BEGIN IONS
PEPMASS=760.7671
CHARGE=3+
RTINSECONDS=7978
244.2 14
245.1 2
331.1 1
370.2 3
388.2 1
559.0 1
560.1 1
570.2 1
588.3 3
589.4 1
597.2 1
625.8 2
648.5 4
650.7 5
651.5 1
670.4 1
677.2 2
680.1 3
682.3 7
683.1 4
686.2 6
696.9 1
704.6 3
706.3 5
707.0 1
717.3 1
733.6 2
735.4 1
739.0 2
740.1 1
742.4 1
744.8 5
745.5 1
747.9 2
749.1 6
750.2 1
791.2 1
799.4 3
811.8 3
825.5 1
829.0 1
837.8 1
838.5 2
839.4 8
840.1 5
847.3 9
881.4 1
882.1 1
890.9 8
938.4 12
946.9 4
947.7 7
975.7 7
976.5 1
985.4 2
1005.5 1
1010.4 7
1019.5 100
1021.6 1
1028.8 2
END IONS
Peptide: (tmt)-K(tmt)ILDTYSQITASLGSPQ
P(correct): 0.99
PTMs: a TMT 6/10/11-plex tag on the N-terminus and a TMT 6/10/11-plex tag on K1; Chemical formula: C96[13C]8H172N22[15N]2O32; Cleavages seen: 6 of 16; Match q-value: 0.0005; Protein: beta-N-acetylhexosaminidase (PAPYR_883, A0ABQ8UT37); Species: Paratrimastix pyriformis; Residues the ladder does not order: K1-Q8, I9-T10, L13-G14, P16-Q17
Marked peaks: 244.2 = y2, 588.3 = y6, 704.6 = b8^2, 811.8 = b10^2, 847.3 = b11^2, 890.9 = b12^2, 975.7 = b14^2, 1019.5 = b15^2, 370.2 = y4-H2O, 938.4 = b13-H2O^2 or b13-NH3^2, 589.4 = y6 M+1

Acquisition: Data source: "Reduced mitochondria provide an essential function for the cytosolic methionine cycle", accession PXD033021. The sample analysed here came from Paratrimastix pyriformis. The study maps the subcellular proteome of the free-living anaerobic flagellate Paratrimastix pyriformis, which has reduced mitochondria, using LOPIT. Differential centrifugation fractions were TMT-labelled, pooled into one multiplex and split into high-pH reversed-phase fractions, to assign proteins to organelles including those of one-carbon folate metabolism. The sample: material: cells; tmt channels: differential centrifugation subcellular fractions (LOPIT). Protease: trypsin. For these measurements the instrument was Orbitrap Fusion and fragmentation was done by CID. Fragment m/z values are accurate only to about 0.5.